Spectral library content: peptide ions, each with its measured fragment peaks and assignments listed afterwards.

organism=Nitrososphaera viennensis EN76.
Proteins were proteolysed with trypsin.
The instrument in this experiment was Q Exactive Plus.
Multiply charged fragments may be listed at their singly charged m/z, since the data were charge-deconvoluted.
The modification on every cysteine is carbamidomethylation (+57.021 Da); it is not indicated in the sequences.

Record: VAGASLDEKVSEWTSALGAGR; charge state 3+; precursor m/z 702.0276
147.11/2
155.08/2
155.12/3
159.09/65 (imm(W))
170.06/2
171.11/59 (b2)
173.13/66 (internal SL-CO)
175.12/8 (y1)
183.11/3 (internal SL-H2O)
183.15/8
195.11/1
197.13/1
200.10/2 (internal AGA)
201.12/22 (internal SL)
211.14/2
216.10/12 (internal GAS)
217.08/2 (internal SE)
228.13/57 (b3)
232.14/8 (y2)
240.13/11
245.08/2 (internal DE)
269.13/3
271.18/24 (a4)
274.12/10
288.13/4 (internal WT)
297.16/3
299.17/12 (b4)
302.11/12
303.18/4 (y3)
311.17/5
316.15/32 (internal SLD)
343.17/3 (y4-NH3)
355.16/1 (internal DEK-H2O)
357.21/1 (internal EKV)
358.21/3
360.20/67 (y4)
368.19/3 (b5-H2O)
373.17/3 (internal DEK)
382.21/3
400.22/2
410.24/3
429.72/2
445.20/1
456.17/8
471.29/2
473.28/45 (y5)
474.23/6
479.02/1
481.27/2 (b6-H2O)
502.23/3 (internal VSEW)
503.29/5
544.32/30 (y6)
559.26/2
560.26/3
569.25/3
585.33/1
618.30/2
630.33/2
631.35/93 (y7)
672.36/11 (y13-H2O(2+))
681.36/5 (y13(2+))
681.87/2
687.84/2
688.32/4
715.36/89
731.37/4
732.40/67 (y8)
737.87/2
743.37/2
759.36/3
772.39/3
782.41/3
800.41/12
860.43/7
871.45/5 (b9)
887.44/2
901.45/41 (b18(2+))
903.96/10
918.48/42 (y9)
958.47/4 (y19-H2O(2+))
959.50/2
1016.47/3
1047.52/16 (y10)
1072.48/3
1087.52/10
1104.49/2
1116.54/7 (y11-H2O)
1134.56/100 (y11)
1186.59/11 (b12)
1202.56/13
1203.55/11
1233.63/51 (y12)
1234.88/2
1361.73/2
1362.72/4
1402.71/6
1490.77/4 (y14)
1605.79/12 (y15)
1933.97/60 (y19)
2005.01/22 (y20)
Probability correct: 99%

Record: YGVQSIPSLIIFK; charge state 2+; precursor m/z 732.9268
101.07/12 (imm(Q))
117.10/2
120.08/1 (imm(F))
129.10/10 (y1-H2O)
130.09/3 (y1-NH3)
136.08/27 (imm(Y))
147.11/7 (y1)
157.10/3 (internal GV)
185.09/2 (internal PS)
193.10/1 (a2)
216.10/1 (internal QS)
221.09/40 (b2)
222.96/2
228.13/9 (internal VQ)
273.09/1
275.14/5
280.17/4 (internal SIP-H2O)
285.16/4 (internal GVQ)
294.18/17 (y2)
297.16/3
298.18/13 (internal SIP)
311.17/6 (internal QSI-H2O)
320.16/17 (b3)
329.18/2 (internal QSI)
337.19/6
344.16/2
354.18/5
372.19/1
383.27/8
403.20/10
407.26/14 (y3)
409.26/2 (y7(2+))
411.26/25 (internal IPSL)
420.22/1 (a4)
421.21/1
431.20/1 (b4-NH3)
448.22/7 (b4)
462.27/1
496.35/2
500.22/2
502.27/5
506.33/1
517.23/1 (b5-H2O)
520.35/7 (y4)
524.34/15 (internal PSLII)
535.25/2 (b5)
564.34/3 (y10-H2O(2+))
593.36/5
602.32/1
613.89/1
620.34/1
671.41/5 (internal PSLIIF)
706.45/1
720.47/1
721.44/2
817.52/100 (y7)
930.60/9 (y8)
931.58/2
1017.63/30 (y9)
1128.65/7 (y10-NH3)
1145.69/9 (y10)
1146.67/1
Probability correct: 99%